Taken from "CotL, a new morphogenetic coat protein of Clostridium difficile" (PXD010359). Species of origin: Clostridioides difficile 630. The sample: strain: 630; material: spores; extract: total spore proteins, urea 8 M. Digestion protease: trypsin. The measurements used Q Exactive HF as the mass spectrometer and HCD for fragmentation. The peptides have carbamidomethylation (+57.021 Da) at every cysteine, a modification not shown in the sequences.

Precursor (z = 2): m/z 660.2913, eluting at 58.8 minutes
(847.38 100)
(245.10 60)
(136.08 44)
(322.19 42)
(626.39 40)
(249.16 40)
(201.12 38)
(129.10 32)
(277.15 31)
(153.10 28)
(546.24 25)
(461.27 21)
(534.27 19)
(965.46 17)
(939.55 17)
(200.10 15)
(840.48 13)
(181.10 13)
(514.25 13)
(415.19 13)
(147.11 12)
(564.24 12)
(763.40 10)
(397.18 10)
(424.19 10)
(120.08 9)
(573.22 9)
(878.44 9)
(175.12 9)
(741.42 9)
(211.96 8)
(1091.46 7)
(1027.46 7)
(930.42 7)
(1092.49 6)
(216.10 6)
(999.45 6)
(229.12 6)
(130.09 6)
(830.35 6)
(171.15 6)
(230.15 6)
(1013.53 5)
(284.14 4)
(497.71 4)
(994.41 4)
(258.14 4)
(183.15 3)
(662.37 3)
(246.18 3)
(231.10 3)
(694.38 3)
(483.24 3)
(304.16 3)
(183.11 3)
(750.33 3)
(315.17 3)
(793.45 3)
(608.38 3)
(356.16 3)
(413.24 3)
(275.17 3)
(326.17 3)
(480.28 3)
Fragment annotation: 129.10 = y1-H2O+, 130.09 = y1-NH3+, 147.11 = y1+, 201.12 = a2+, 229.12 = b2+, 258.14 = y2-NH3+, 275.17 = y2+, 326.17 = b3+, 424.19 = y6++, 497.71 = y7++, 546.24 = y8++, 564.24 = y4+, 750.33 = y5+, 830.35 = y6-NH3+, 847.38 = y6+, 930.42 = y7-CH4SO+, 994.41 = y7+, 1027.46 = y8-CH4SO+, 1091.46 = y8+
Putative IDs: {"DLPM[Oxidation]PWCEQK": 0.99}
Formula: C57H86N14O18S2 | Theoretical neutral mass: 1318.5686 Da | Precursor error: -0.4 ppm | Explained intensity: 33% | Cleavages seen: 7 of 9 | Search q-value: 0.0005 | From protein: Glycine reductase complex component C subunit beta (Protein PC beta) (grdC, Q185M4) | Protein's organism: Clostridioides difficile